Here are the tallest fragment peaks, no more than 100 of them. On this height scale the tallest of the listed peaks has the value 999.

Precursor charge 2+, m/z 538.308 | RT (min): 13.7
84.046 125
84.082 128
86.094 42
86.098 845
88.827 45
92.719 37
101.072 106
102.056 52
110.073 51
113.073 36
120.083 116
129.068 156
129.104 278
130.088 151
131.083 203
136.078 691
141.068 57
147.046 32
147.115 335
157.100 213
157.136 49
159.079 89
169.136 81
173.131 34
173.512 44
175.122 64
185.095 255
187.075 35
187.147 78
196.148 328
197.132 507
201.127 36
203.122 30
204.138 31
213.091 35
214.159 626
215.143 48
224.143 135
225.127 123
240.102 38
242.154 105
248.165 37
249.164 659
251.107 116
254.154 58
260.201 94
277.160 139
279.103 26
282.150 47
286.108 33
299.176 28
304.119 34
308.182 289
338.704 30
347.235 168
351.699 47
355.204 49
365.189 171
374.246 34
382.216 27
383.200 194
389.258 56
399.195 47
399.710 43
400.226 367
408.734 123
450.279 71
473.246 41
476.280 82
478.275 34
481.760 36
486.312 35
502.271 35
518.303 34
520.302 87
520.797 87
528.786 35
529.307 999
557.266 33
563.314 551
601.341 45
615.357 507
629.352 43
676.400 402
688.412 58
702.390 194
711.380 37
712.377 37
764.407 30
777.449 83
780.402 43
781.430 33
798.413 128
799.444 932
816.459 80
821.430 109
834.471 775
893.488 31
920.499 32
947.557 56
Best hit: QIASLEISSK, 0.75
What each peak is: 84.046 immonium E-H2O, 84.082 immonium K-NH3, 86.098 immonium L/I, 101.072 a1, 102.056 immonium E, 129.104 y1-H2O, 130.088 y1-NH3, 147.115 y1, 214.159 a2, 224.143 b2-H2O, 225.127 b2-NH3, 242.154 b2, 338.704 y6²⁺, 382.216 y7²⁺, 383.200 b4-NH3, 400.226 b4, 408.734 y8-H2O²⁺, 529.307 precursor-H2O²⁺, 563.314 y5, 676.400 y6, 816.459 y8-H2O, 834.471 y8, 947.557 y9

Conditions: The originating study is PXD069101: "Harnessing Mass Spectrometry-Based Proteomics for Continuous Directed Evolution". Biological source: Saccharomyces cerevisiae. Sample conditions: method: nano C18 LC, Orbitrap Fusion DDA, label-free. Proteolysis was carried out with trypsin. Fragmentation used: HCD.